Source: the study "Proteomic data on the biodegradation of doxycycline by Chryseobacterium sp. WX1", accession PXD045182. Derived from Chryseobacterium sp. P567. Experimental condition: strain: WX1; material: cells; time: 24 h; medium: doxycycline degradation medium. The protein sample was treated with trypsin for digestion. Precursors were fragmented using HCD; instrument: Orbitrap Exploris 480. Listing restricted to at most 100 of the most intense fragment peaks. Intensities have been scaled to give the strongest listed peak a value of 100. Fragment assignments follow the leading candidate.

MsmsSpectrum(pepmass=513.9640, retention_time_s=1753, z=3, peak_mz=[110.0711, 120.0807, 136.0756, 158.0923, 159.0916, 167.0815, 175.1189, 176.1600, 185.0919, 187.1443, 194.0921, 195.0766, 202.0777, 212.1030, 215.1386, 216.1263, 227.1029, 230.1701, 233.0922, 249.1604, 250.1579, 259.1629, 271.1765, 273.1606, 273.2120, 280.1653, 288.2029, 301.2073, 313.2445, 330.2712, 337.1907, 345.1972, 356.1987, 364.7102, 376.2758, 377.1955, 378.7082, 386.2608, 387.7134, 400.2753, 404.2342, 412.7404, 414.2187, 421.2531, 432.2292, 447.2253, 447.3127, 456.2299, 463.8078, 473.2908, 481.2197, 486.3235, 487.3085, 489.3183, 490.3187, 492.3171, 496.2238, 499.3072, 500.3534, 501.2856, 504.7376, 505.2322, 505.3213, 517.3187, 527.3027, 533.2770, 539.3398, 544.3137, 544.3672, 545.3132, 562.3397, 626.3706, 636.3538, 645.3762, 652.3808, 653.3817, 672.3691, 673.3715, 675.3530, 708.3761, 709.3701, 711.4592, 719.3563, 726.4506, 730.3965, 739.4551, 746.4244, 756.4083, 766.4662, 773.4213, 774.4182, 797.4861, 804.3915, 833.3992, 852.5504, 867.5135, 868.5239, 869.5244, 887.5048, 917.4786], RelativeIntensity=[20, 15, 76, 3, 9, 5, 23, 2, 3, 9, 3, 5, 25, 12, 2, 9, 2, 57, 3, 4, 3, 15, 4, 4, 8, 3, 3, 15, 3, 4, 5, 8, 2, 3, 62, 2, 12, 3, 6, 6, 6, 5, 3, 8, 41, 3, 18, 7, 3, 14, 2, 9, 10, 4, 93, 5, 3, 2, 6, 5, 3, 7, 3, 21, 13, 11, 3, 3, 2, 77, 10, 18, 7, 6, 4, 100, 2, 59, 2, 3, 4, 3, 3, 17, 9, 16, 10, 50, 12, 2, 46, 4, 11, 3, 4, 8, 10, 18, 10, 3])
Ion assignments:
136.0756	Imm-Y
187.1443	int TL-CO
215.1386	int TL
230.1701	tag ion
345.1972	b1
376.2758	y1
404.2342	a2
414.2187	b2-H2O
432.2292	b2
473.2908	y2-NH3
490.3187	y2
517.3187	a3
527.3027	b3-H2O
545.3132	b3
636.3538	y3-NH3
645.3762	a4
653.3817	y3
673.3715	b4
746.4244	a5
756.4083	b5-H2O
766.4662	y4
774.4182	b5
867.5135	y5
887.5048	b6
Putative IDs:
#1 [TMT6plex]-DSIQTLYNK[TMT6plex] - confident
Calculated monoisotopic mass: 1538.8710 Da
Precursor error: -0.5 ppm
Bonds covered: 8 of 8
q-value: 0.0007
Observed mass: 1538.870 Da